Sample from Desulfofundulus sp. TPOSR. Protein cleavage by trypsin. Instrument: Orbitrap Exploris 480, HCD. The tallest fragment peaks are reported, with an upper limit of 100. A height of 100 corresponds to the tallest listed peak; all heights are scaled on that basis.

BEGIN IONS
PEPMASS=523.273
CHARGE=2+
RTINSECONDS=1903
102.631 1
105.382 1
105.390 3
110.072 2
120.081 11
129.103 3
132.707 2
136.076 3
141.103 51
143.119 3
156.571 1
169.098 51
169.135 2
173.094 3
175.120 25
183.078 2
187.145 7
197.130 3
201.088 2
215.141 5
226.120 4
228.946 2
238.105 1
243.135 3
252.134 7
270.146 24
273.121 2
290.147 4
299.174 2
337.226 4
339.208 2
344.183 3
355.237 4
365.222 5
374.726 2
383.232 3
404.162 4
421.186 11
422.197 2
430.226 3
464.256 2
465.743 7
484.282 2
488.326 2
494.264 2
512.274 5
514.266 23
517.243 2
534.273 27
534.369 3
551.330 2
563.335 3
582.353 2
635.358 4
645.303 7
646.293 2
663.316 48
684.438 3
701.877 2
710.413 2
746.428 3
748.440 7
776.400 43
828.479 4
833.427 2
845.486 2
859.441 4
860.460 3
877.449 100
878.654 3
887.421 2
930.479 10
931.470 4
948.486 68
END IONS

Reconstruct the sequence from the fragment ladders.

The precursor, m/z 523.273 with charge state 2+, has neutral mass 1044.531 Da.

y series (read from the C-terminus; start 19.018, water plus a proton):
y1 175.120: +156.102 = R
y2 290.147: +115.027 = D
y3 421.186: +131.039 = M
y4 534.273: +113.087 = L/I
y5 663.316: +129.043 = E
y6 776.400: +113.084 = L/I
y7 877.449: +101.049 = T
y8 948.486: +71.037 = A
The last y ion falls 97.05 short of MH+, which corresponds to P

b fragments, read from the N-terminus, starting with one proton (1.007):
b2 169.098: +168.091 = a gap consistent with A + P
b3 270.146: +101.048 = T
b4 383.232: +113.086 = L/I
b5 512.274: +129.042 = E

This spectrum was matched to PATLEIMDR, which has a computed mass of 1044.527 Da. The ladders do not distinguish L from I.

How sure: 99%
Peak identities: 141.103 a2, 169.098 b2, 173.094 internal AT, 175.120 y1, 187.145 internal TL-CO, 197.130 internal TL-H2O, 215.141 internal TL, 243.135 internal LE, 252.134 b3-H2O, 270.146 b3, 273.121 y2-NH3, 290.147 y2, 344.183 internal TLE, 355.237 a4, 365.222 b4-H2O, 383.232 b4, 404.162 y3-NH3, 421.186 y3, 430.226 y7-H2O^2, 465.743 y8-H2O^2, 484.282 a5, 494.264 b5-H2O, 512.274 b5, 514.266 parent-H2O^2, 517.243 y4-NH3, 534.273 y4, 645.303 y5-H2O, 646.293 y5-NH3, 663.316 y5, 776.400 y6, 859.441 y7-H2O, 877.449 y7, 930.479 y8-H2O, 948.486 y8